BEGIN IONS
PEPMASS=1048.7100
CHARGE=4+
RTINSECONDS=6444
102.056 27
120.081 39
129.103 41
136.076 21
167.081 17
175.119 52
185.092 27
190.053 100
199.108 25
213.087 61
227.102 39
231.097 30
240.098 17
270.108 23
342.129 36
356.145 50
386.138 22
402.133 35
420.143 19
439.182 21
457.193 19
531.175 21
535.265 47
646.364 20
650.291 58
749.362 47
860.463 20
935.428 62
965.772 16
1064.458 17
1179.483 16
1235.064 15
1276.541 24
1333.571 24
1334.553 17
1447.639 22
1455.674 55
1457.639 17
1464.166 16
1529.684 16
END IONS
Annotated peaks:
* 175.119 = y1
* 535.265 = y4
* 650.291 = y5
* 749.362 = y6
* 935.428 = y8
* 1064.458 = y9
* 1179.483 = y10
* 1276.541 = y11
* 1333.571 = y12
* 646.364 = b5
* 860.463 = b7
* 1235.064 = b21-H2O^2
* 270.108 = GPD internal
* 342.129 = PDE internal
* 102.056 = imm(E)
* 120.081 = imm(F)
* 136.076 = imm(Y)
Best candidate: FRKVDVDEYDENKFVDEEDGGDGQAGPDEGEVDSC[Carbamidomethyl]LR via the M+1 peak
How sure: 90%
Runners-up: none
Modifications: carbamidomethylation on C35; Molecular formula: C174H260N48O71S; Bonds covered: 11 of 36; Protein's organism: Homo sapiens; Residues the ladder does not order: F1-D5, V6-D7, E8-A25, G30-E31, S34-L36

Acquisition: Species of origin: Homo sapiens. Experimental condition: material: peripheral blood mononuclear cells; treatment: inflammatory stimulation; extract: nuclear proteins; method: Q Exactive LC-MS/MS. Cleavage enzyme: trypsin. Fragmented using HCD.